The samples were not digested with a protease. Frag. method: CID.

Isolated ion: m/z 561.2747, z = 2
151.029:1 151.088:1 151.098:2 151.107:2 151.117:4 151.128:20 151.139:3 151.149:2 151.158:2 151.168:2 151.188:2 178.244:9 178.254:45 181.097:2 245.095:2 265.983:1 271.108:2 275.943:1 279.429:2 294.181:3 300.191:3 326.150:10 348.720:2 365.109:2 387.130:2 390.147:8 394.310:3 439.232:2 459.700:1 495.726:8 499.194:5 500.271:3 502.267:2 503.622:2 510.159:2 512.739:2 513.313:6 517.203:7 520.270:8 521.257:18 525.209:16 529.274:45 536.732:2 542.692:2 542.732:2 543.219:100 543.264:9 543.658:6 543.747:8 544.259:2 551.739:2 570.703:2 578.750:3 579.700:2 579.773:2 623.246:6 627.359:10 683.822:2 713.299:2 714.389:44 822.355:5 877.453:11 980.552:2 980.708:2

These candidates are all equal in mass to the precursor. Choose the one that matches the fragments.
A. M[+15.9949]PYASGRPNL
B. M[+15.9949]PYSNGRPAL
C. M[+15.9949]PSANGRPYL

(B)
The number of matched b and y ions is 6 for A, 9 for B and 5 for C.

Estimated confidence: confident
Fragment assignments: b2-CH4SO 181.097, b2 245.095, y3 300.191, b3-H2O 390.147, y8 2+ 439.232, b9 2+ 495.726, y5 513.313, parent-CH4SO 2+ 529.274, y6 627.359, y7 714.389, b7 822.355, y8 877.453